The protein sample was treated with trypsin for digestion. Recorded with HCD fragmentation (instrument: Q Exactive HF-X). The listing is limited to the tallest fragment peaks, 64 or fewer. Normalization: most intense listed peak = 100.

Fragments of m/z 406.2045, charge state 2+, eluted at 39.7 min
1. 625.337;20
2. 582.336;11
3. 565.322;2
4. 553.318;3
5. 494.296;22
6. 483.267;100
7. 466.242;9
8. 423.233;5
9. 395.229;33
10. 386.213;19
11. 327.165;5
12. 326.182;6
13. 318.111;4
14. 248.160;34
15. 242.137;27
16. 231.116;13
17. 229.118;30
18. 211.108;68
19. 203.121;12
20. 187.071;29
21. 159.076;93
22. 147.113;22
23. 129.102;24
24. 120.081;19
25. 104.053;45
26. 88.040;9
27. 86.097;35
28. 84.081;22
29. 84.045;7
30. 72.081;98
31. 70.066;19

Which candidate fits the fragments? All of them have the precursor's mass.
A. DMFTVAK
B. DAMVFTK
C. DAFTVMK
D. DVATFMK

It is B, DAMVFTK.

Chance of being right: 99%
Assignments: 147.11 y1, 248.16 y2, 395.23 y3, 494.30 y4, 625.34 y5, 187.07 b2, 318.11 b3, 129.10 y1-H2O, 88.04 a1, 159.08 a2, 203.12 int. MV-CO, 231.12 int. MV, 72.08 imm(V), 84.08 imm(K-NH3), 104.05 imm(M), 120.08 imm(F)